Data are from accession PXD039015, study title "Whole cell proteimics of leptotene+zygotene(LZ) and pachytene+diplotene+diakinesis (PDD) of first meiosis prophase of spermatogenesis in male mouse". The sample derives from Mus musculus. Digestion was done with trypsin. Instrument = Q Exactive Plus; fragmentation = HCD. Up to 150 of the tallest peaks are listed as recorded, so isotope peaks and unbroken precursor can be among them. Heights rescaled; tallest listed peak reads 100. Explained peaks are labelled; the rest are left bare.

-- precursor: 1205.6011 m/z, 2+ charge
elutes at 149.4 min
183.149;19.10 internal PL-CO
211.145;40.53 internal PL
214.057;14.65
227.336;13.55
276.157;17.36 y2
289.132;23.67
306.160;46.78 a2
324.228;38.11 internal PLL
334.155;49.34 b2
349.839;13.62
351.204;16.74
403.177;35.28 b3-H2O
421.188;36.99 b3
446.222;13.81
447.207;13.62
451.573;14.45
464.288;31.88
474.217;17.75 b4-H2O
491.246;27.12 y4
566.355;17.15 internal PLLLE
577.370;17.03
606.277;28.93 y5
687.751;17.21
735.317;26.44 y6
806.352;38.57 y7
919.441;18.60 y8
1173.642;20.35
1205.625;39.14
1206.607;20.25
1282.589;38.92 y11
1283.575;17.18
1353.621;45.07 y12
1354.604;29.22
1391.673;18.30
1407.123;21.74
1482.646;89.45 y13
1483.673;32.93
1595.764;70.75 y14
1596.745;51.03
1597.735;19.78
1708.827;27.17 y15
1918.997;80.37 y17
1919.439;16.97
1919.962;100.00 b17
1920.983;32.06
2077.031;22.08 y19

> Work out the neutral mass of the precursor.
2409.188 Da, i.e. (m/z − 1.00728) × 2.

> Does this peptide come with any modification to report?
No, there is none to report.

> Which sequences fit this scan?
WFSAPLLLEASEFLAEDSQEK - 0.99

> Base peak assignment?
Ion: b17. m/z: 1919.962. Corresponds to the first 17 residues (WFSAPLLLEASEFLAED), charge 1+.